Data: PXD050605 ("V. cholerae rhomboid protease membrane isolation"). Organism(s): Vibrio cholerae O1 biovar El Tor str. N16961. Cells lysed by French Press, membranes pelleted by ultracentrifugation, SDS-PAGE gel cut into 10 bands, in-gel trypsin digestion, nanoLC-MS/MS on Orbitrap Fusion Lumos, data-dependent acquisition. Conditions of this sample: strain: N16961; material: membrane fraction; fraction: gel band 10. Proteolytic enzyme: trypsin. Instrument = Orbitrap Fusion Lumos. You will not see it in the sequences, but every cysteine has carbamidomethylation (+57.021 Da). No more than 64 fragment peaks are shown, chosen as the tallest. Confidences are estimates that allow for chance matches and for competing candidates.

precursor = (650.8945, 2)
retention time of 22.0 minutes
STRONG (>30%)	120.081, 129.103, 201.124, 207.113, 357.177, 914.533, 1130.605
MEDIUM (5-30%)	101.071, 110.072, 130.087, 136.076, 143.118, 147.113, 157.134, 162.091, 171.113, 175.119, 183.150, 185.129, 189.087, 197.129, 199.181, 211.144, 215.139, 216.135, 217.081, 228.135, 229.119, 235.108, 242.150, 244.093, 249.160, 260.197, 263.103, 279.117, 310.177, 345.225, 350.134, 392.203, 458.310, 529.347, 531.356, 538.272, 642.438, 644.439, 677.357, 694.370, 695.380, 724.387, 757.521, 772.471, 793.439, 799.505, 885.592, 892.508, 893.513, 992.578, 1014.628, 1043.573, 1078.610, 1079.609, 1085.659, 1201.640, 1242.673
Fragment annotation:
y(1) +K	147.113
y(2) +L	260.197
y(5) +ATV	531.356
y(6) +I	644.439
y(7) +I	757.521
y(8) +Q	885.592
y(9) +E	1014.628
y(10) +A	1085.659
b(2) +SK	216.135
y(1)-18	129.103
y(1)-17	130.087
Imm-Q	101.071
Match: SKAEQIIATVLK
Est. probability: 90%
Theoretical neutral mass: 1299.7762 Da | Precursor error: -1.3 ppm | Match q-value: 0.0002 | From protein: Transcriptional regulator, MerR family (VC_A0056, Q9KNA9) | Protein positions: 107-118 | Precursor neutral mass: 1299.774 Da | Residues whose order the peaks leave open: S1-K2, A8-V10